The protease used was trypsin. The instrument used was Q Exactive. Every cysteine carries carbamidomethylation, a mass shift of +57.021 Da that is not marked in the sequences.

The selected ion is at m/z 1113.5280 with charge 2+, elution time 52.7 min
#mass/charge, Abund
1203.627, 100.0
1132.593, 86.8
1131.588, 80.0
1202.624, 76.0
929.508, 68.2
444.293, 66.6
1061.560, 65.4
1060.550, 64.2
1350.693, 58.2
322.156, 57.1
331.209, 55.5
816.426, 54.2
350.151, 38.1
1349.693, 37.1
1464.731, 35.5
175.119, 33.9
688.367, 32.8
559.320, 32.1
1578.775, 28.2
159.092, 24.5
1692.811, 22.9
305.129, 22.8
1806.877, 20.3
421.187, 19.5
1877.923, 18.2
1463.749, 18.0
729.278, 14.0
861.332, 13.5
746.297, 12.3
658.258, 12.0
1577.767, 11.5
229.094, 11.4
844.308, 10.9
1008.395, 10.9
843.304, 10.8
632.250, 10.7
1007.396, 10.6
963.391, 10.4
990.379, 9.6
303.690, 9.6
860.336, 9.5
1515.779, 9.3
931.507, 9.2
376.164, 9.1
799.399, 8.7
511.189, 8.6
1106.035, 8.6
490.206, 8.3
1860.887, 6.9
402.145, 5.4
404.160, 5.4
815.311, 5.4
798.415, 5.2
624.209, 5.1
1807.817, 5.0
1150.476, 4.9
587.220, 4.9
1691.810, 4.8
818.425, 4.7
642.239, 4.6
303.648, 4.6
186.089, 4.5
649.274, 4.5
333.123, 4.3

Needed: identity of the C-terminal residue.
It is arginine (R).

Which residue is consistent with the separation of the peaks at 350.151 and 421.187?
The difference is 71.036, which corresponds to alanine (A), residue mass 71.037.

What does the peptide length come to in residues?
A total of 19 residues.

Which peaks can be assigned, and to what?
[(175.119, "y1"), (331.209, "y3"), (444.293, "y4"), (559.320, "y5"), (688.367, "y6"), (816.426, "y7"), (929.508, "y8"), (1060.550, "y9"), (1131.588, "y10"), (1202.624, "y11"), (1349.693, "y12"), (1463.749, "y13"), (1577.767, "y14"), (1691.810, "y15"), (350.151, "b2"), (421.187, "b3"), (649.274, "b5"), (798.415, "y7-H2O"), (799.399, "y7-NH3"), (632.250, "b5-NH3"), (746.297, "b6-NH3"), (860.336, "b7-NH3"), (1007.396, "b8-NH3"), (322.156, "a2"), (186.089, "int AN"), (229.094, "int NN"), (376.164, "int NNF"), (490.206, "int NNNF"), (159.092, "immonium W"), (1008.395, "b8-NH3 M+1"), (1061.560, "y9 M+1"), (1132.593, "y10 M+1"), (1203.627, "y11 M+1"), (1350.693, "y12 M+1")]

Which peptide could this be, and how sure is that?
WYANNNNFAAMLQEDIGVR
Reliability: 0.99